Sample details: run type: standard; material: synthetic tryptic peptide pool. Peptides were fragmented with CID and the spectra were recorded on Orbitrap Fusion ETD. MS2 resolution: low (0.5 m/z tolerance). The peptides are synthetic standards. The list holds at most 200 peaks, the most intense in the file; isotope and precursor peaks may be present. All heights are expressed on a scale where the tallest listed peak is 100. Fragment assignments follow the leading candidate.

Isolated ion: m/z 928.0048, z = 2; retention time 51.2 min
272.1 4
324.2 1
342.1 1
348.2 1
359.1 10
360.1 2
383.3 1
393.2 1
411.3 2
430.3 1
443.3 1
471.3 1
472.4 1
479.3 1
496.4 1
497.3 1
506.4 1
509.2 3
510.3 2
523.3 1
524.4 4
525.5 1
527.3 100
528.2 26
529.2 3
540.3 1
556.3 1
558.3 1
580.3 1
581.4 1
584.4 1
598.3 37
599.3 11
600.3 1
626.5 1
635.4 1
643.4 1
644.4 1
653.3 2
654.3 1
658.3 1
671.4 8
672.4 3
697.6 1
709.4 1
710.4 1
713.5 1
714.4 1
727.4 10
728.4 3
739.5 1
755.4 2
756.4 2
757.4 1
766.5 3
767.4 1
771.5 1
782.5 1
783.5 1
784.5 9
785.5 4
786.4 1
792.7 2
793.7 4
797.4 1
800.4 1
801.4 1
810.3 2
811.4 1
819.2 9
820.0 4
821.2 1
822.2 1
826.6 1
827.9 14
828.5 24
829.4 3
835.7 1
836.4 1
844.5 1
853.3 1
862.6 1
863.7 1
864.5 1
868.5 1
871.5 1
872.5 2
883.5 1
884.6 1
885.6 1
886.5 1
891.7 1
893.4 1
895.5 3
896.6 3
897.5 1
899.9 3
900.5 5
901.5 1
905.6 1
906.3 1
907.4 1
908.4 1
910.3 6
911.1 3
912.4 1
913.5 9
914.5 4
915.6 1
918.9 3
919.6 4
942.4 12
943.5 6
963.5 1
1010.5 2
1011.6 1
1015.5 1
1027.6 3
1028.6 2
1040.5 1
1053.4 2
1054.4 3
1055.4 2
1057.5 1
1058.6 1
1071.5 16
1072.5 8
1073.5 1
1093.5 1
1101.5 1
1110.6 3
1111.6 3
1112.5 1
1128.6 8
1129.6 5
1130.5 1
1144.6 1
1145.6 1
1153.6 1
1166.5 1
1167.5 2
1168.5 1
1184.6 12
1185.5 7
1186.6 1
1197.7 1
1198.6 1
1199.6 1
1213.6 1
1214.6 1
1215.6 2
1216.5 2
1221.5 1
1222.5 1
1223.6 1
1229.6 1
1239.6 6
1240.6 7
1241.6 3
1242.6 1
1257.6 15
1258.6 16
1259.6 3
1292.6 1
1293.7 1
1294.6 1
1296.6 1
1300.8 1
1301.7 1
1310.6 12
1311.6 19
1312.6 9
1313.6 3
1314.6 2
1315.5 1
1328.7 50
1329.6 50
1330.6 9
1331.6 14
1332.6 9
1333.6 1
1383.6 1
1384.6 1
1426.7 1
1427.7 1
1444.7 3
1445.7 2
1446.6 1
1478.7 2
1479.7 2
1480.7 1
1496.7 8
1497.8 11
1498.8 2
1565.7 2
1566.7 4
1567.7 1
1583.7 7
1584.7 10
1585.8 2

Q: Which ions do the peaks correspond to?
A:
527.3 y5
1328.7 b12
1329.6 b12 isotope
598.3 y6
528.2 y5 isotope
828.5 y8
1311.6 b12-NH3
1071.5 y10
1257.6 b11
827.9 y15 2+
1331.6 y12
1310.6 b12-H2O
942.4 y9
1184.6 y11
599.3 y6 isotope
359.1 y3
727.4 y7
1312.6 b12-NH3 isotope
1332.6 y12 isotope
913.5 b8
784.5 b7
1496.7 b14
1072.5 y10 isotope
671.4 b6
1128.6 b10
1185.5 y11 isotope
1240.6 b11-NH3
1583.7 b15
943.5 y9 isotope
1239.6 b11-H2O
1129.6 b10 isotope
524.4 b5
914.5 b8 isotope
785.5 b7 isotope
1566.7 b15-NH3
272.1 y2
1054.4 y10-NH3
829.4 y8 isotope
672.4 b6 isotope
1027.6 b9
895.5 b8-H2O
728.4 y7 isotope
766.5 b7-H2O
1241.6 b11-NH3 isotope
1111.6 b10-NH3
1110.6 b10-H2O
509.2 y5-H2O
1444.7 y13
1053.4 y10-H2O
653.3 b6-H2O
1445.7 y13 isotope
1167.5 y11-NH3
1565.7 b15-H2O
810.3 y8-H2O
1028.6 b9 isotope
1055.4 y10-NH3 isotope
360.1 y3 isotope
1567.7 b15-NH3 isotope
767.4 b7-H2O isotope
654.3 b6-H2O isotope
525.5 b5 isotope
1168.5 y11-NH3 isotope
1112.5 b10-NH3 isotope

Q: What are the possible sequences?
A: LSPLLFLENTEAPASPR
Est. probability: 99%
Other possibilities: nothing close

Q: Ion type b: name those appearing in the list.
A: b5, b6, b7, b8, b9, b10, b11, b12, b14 and b15.